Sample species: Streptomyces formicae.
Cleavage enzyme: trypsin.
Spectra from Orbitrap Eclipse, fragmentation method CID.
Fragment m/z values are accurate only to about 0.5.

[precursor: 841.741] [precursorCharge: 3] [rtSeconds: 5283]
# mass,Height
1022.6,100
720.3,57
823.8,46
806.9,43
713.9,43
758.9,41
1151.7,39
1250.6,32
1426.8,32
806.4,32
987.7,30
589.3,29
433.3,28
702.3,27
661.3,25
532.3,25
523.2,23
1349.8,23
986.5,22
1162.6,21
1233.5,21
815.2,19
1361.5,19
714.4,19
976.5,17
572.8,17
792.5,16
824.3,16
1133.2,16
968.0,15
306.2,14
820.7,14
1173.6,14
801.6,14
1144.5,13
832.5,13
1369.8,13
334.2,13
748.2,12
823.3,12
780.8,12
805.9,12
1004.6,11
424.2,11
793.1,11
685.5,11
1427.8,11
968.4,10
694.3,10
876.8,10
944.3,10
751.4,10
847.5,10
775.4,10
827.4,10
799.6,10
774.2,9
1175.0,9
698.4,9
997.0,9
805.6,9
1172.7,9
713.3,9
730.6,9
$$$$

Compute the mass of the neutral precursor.
M = (m/z − 1.00728) × 3 = 2522.201 Da.

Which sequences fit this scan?
[+304.2071]-AVSWVESVQNDDGGWGEDLR
Confidence in the match: near certain

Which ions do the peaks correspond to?
532.3  y4
589.3  y5
751.4  b11-H2O 2+
774.2  y14 2+
775.4  y6
832.5  y7
847.5  b5
968.0  b15 2+
976.5  b6
987.7  b16-H2O 2+
1004.6  y9
1162.6  b8
1175.0  b19 2+
1233.5  y11
1361.5  y12

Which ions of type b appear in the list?
b5, b6, b8, b15 and b19.

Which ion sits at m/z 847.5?
The identity of the m/z 847.5 peak is b5: the first 5 residues (AVSWV), charge 1+.

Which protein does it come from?
Squalene--hopene cyclase (KY5_7137, A0A291QL30), residues 545 to 564.

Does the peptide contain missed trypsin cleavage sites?
Missed cleavages: none.